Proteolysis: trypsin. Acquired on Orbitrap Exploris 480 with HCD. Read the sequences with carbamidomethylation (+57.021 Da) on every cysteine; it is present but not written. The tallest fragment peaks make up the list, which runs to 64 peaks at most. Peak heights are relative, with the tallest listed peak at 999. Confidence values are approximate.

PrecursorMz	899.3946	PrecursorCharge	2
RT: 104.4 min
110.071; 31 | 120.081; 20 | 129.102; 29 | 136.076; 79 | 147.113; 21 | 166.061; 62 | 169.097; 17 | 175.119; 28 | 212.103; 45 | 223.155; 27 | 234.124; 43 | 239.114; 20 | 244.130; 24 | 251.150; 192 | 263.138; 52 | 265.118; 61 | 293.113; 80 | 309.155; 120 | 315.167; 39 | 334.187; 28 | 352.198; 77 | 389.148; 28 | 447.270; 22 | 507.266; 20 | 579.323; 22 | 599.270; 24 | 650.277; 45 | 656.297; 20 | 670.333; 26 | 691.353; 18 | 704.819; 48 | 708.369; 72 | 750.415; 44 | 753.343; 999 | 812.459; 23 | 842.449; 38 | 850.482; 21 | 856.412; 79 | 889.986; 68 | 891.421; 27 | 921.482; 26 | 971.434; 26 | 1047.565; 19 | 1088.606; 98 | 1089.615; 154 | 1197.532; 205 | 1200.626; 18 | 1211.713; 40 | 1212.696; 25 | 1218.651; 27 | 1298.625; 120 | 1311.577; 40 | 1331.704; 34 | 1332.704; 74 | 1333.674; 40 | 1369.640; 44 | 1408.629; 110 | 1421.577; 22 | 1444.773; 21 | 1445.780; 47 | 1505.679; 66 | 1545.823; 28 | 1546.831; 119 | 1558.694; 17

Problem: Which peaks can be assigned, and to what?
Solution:
  175.119 y1
  507.266 y4
  670.333 y5
  856.412 y6
  971.434 y7
  1197.532 y9
  599.270 y9++
  1311.577 y10
  656.297 y10++
  1408.629 y11
  704.819 y11++
  1505.679 y12
  753.343 y12++
  293.113 b2
  1421.577 b11-NH3
  265.118 a2
  212.103 int(PN)
  309.155 int(PPN)
  650.277 int(PPNPED)
  120.081 imm F
  136.076 imm Y

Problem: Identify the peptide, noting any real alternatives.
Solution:
1. YEPPNPEDWYFGQR (prob. 99%)

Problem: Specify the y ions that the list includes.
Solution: y1, y4, y5, y6, y7, y9, y10, y11 and y12.

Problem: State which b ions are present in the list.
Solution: b2.

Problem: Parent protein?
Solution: Apple domain-containing protein (pRL110013, Q1M724, Rhizobium johnstonii), residues 1099 to 1112 (not unique: other genes encoding it, 17).

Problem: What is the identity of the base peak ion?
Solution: It is y12++ at m/z 753.343: the last 12 residues (PPNPEDWYFGQR), charge 2+.